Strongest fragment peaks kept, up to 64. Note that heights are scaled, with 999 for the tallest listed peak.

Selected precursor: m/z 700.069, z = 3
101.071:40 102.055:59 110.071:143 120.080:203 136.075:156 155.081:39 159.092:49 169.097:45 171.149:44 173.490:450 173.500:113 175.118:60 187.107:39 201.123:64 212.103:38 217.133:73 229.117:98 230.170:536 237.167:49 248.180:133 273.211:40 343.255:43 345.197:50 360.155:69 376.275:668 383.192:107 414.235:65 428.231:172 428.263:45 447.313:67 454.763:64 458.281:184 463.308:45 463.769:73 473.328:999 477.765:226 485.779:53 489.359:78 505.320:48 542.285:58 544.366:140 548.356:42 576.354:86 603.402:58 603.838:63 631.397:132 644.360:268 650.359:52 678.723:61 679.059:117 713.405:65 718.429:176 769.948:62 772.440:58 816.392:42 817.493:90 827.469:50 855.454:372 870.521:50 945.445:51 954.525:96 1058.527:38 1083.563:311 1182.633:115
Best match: (+229.16)-DLWGPGVEVVVSSAPK(+229.16) (99%)
Modified residues: a TMT 6/10/11-plex tag on the N-terminus and a TMT 6/10/11-plex tag on K16; Elemental formula: C91[13C]8H158N20[15N]2O27; Calculated mass: 2097.1876 Da; Intensity explained: 58%; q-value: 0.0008; Cleavage: one end was not made by the enzyme; Residues the ladder does not order: G4-G6
Matched peaks: y2 (473.328); y1 (376.275); tag ion (230.170); b6 (855.454); b8 (1083.563); b3 (644.360); b2 (458.281); y5 (718.429); y3 (544.366); y4 (631.397); b9 (1182.633); PGVE internal (383.192); VE internal (229.117); b7 (954.525); y6 (817.493); VE-28 internal (201.123); Imm-E (102.055); b1 (345.197); y2^2 (237.167); Imm-W (159.092); AP internal (169.097); GP internal (155.081); VS internal (187.107); GPG internal (212.103)

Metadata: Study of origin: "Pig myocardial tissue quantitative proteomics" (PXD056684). Origin (species): Sus scrofa domesticus. Recorded for this sample: strain: Large White; material: myocardial tissue. For digestion, trypsin was used. The peptide ions were fragmented by HCD; the mass spectrometer was Orbitrap Fusion.